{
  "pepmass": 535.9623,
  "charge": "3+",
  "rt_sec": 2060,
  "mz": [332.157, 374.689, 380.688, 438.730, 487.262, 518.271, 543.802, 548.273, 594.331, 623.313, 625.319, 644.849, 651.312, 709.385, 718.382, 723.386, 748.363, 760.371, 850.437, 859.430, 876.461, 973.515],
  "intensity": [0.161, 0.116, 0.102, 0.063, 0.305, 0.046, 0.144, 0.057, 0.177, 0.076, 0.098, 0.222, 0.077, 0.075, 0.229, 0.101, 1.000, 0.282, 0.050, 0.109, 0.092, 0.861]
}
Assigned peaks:
mz,ion
651.312,y7
748.363,y8 +P
374.689,y8(2+)
876.461,y9 +K
438.730,y9(2+)
973.515,y10 +P
487.262,y10(2+)
543.802,y11(2+) +L
594.331,y12(2+) +T
644.849,y13(2+) +T
718.382,y14(2+) +F
859.430,y9-17
709.385,y14-18(2+)
What it could be: {"GIFTTLPKPGGGEFGK": "confident, 99%"}
Mods: none | Calculated monoisotopic mass: 1604.8562 Da | Matched intensity: 78% | Bond coverage: 8 of 15 | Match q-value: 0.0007

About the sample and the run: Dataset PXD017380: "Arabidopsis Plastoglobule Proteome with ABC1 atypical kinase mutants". Source species: Arabidopsis thaliana. Cleavage enzyme: trypsin. Data were collected on Q Exactive.